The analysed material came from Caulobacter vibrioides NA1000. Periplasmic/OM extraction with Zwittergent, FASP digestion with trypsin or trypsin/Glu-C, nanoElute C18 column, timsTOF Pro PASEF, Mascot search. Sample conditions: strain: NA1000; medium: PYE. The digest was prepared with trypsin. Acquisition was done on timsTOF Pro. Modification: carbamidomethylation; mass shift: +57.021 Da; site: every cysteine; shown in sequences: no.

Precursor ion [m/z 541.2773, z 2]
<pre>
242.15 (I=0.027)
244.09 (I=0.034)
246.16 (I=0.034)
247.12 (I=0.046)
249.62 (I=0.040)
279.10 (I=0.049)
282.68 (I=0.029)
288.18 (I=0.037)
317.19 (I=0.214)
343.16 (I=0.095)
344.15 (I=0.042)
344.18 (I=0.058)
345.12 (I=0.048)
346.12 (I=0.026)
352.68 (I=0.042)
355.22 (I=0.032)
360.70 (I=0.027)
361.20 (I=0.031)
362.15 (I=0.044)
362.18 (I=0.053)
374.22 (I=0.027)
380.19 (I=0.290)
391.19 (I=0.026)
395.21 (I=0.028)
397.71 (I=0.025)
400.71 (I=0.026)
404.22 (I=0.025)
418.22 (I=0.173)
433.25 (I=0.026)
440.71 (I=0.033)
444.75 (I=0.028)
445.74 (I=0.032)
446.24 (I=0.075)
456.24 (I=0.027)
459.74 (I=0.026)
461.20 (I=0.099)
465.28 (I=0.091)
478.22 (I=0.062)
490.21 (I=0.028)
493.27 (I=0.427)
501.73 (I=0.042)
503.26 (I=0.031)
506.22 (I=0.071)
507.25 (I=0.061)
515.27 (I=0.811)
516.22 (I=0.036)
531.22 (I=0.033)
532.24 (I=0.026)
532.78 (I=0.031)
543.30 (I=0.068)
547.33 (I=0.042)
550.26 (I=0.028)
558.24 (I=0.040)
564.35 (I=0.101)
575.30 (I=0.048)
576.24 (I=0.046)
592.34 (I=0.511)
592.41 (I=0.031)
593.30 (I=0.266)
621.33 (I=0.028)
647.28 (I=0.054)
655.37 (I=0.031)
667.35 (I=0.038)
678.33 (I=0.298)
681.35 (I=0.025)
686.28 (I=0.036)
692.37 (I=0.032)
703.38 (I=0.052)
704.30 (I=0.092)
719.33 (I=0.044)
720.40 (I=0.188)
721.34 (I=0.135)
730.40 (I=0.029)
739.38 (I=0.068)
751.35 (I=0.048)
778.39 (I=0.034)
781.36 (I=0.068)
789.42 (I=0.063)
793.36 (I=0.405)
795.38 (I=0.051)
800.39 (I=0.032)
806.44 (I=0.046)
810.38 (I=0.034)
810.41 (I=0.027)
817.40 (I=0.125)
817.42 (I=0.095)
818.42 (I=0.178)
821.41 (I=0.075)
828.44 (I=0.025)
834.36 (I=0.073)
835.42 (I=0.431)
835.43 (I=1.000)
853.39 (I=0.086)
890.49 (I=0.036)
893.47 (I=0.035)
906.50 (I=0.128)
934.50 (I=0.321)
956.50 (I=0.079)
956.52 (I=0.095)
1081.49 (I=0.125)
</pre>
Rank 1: IEHLVQDVE
Reliability: very high
PTMs: none; Chemical formula: C47H76N12O17; Mass error: -4.7 ppm; Explained intensity: 36%; Bonds covered: 6 of 8; Precursor neutral mass: 1080.540 Da; Specificity: one end was not made by the enzyme
Labelled peaks: 360.70 -> b6++; 362.15 -> y3; 362.18 -> b3-H2O; 380.19 -> b3; 418.22 -> b7++; 456.24 -> internal LVQD; 465.28 -> a4; 490.21 -> y4; 493.27 -> b4; 592.34 -> b5; 703.38 -> b6-NH3; 720.40 -> b6; 817.42 -> b7-H2O; 821.41 -> y7-H2O; 835.43 -> b7; 906.50 -> a8; 934.50 -> b8